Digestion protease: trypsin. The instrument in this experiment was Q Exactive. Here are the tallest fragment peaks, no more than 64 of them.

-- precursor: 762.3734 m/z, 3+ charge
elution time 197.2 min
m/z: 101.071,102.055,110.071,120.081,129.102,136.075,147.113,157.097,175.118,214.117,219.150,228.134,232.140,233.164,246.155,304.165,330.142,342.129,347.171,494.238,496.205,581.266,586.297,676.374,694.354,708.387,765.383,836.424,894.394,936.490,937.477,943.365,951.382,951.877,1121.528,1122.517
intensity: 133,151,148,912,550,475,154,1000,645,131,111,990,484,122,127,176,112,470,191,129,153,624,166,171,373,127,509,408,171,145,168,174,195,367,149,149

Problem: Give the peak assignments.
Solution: 175.118 -> y1 +R, 232.140 -> y2 +G, 494.238 -> y4 +FD, 581.266 -> y5 +S, 694.354 -> y6 +L, 765.383 -> y7 +A, 836.424 -> y8 +A, 937.477 -> y9 +T, 347.171 -> b3 +QAF, 936.490 -> b8, 330.142 -> b3-NH3, 101.071 -> a1, 342.129 -> PED internal, 102.055 -> immonium E, 120.081 -> immonium F

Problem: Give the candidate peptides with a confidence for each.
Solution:
#1 QAFVEFLTPEDATAALSFDGR (high)

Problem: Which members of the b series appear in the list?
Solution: b3 and b8.

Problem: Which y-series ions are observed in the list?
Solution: y1, y2, y4, y5, y6, y7, y8 and y9.

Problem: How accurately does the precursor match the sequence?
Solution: We calculate m/z 762.3743, so the error is -1.2 ppm.

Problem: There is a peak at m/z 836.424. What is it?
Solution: It is y8 at m/z 836.424: the last 8 residues (AALSFDGR), charge 1+.